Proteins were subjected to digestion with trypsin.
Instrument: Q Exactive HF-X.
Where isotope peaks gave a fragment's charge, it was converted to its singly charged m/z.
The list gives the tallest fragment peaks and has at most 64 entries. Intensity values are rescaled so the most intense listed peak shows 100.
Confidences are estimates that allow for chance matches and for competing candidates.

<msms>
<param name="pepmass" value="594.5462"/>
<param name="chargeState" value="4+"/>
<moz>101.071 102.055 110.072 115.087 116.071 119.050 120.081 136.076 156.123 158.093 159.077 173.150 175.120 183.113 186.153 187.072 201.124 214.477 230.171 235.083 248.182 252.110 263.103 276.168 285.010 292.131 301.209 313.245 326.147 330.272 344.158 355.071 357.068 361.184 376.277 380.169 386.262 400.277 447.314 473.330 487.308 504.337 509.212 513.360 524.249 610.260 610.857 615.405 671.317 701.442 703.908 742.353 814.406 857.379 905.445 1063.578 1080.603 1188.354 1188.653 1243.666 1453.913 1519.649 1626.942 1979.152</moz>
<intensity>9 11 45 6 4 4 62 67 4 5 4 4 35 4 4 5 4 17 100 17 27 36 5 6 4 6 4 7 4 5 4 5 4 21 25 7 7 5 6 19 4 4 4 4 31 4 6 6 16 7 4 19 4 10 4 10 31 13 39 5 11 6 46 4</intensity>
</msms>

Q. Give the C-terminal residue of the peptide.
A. Arginine [R].

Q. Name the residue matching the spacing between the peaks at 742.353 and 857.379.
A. Peak-to-peak difference 115.026; matches aspartate (D), residue mass 115.027.

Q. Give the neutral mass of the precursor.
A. Result 2374.156 Da; calc: (m/z − 1.00728) × 4.

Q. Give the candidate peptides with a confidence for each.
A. NHQETLK[TMT6plex]YQFDAFYGER, probability 0.99

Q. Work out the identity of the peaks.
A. 175.120 = y1, 361.184 = y3, 524.249 = y4, 671.317 = y5, 742.353 = y6, 857.379 = y7, 252.110 = b2, 380.169 = b3, 509.212 = b4, 610.260 = b5, 1080.603 = b7, 1243.666 = b8, 158.093 = y1-NH3, 344.158 = y3-NH3, 235.083 = b2-NH3, 1063.578 = b7-NH3, 159.077 = int(DA-CO), 187.072 = int(DA), 263.103 = int(FD), 292.131 = int(YQ), 701.442 = int(ETLK[TMT6plex]), 101.071 = imm Q, 102.055 = imm E, 110.072 = imm H, 120.081 = imm F, 136.076 = imm Y, 230.171 = cleaved tag